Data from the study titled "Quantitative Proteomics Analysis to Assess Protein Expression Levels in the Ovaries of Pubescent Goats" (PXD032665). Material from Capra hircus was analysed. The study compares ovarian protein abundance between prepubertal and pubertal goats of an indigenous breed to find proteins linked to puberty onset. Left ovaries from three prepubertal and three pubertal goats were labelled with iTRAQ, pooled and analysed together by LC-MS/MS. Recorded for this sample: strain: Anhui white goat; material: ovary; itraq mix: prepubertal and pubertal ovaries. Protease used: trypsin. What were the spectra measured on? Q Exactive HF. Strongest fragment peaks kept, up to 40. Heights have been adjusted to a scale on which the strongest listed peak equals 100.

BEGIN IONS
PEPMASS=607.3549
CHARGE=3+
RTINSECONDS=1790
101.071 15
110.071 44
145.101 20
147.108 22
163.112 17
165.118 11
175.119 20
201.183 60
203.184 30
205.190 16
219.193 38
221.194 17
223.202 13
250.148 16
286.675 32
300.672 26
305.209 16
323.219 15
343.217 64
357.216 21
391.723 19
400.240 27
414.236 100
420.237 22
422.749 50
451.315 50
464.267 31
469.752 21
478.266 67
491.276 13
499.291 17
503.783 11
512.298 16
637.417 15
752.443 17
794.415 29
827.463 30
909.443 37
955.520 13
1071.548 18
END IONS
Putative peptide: [iTRAQ8plex]-H[Carbamidomethyl]TLNQIDSVK[iTRAQ8plex]
Posterior probability: 0.90
Formula: C65[13C]14H134N22[15N]2O24
Precursor error: +0.9 ppm
Backbone bonds with an ion: 8 of 9
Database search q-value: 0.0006
Precursor neutral mass: 1819.043 Da
Interpreted peaks: 101.071 [imm(Q)], 110.071 [imm(H)], 250.148 [b1++], 300.672 [b2++], 305.209 [tag ion], 357.216 [b3++], 414.236 [b4++], 451.315 [y1], 469.752 [b5-NH3++], 478.266 [b5++], 499.291 [b1], 637.417 [y3], 752.443 [y4], 827.463 [b4], 955.520 [b5]